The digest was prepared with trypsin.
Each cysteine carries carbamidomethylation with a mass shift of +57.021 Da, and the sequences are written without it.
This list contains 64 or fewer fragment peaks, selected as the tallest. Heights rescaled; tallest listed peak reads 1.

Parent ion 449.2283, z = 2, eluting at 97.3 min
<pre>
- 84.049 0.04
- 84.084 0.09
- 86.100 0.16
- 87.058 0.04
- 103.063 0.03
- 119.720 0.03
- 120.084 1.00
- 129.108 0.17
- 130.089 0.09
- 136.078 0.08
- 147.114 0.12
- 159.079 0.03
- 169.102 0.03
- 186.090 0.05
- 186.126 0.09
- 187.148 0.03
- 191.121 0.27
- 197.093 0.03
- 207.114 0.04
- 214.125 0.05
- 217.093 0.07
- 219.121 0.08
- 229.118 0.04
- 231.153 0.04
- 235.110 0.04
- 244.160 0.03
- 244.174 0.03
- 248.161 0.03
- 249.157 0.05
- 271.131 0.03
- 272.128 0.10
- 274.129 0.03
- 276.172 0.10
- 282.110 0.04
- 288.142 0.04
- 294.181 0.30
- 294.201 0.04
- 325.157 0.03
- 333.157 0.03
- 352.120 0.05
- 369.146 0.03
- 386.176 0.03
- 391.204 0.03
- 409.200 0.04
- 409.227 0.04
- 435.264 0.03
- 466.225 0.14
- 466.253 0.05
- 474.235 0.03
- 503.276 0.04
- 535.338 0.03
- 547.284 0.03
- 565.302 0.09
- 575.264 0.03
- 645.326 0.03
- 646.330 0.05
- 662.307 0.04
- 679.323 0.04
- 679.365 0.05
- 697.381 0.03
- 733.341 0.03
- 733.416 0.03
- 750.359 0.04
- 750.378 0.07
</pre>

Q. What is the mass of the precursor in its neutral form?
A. Evaluating 2 × (m/z − 1.00728) gives 896.442 Da.

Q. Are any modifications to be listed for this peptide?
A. No, there is none to report.

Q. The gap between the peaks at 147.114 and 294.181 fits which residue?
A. They sit 147.067 apart, and that matches phenylalanine (F) (residue mass 147.068).

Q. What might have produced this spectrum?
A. FANVGDFK (99%)

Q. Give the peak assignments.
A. 120.084 (immonium F); 294.181 (y2); 191.121 (a2); 466.225 (y4); 147.114 (y1); 276.172 (y2-H2O); 130.089 (y1-NH3); 565.302 (y5); 750.378 (y7); 409.200 (y3); 662.307 (y6-NH3); 391.204 (y3-H2O); 547.284 (y5-H2O); 733.341 (b7-H2O); 333.157 (b3)

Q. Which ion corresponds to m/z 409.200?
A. At m/z 409.200 the ion is y3, which denotes the last 3 residues (DFK), charge 1+.

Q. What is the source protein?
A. Cytochrome-c peroxidase (EC518_04005, A0A438XQ41, Helicobacter pylori), residues 258 to 265; it is shared, with other genes numbering 34.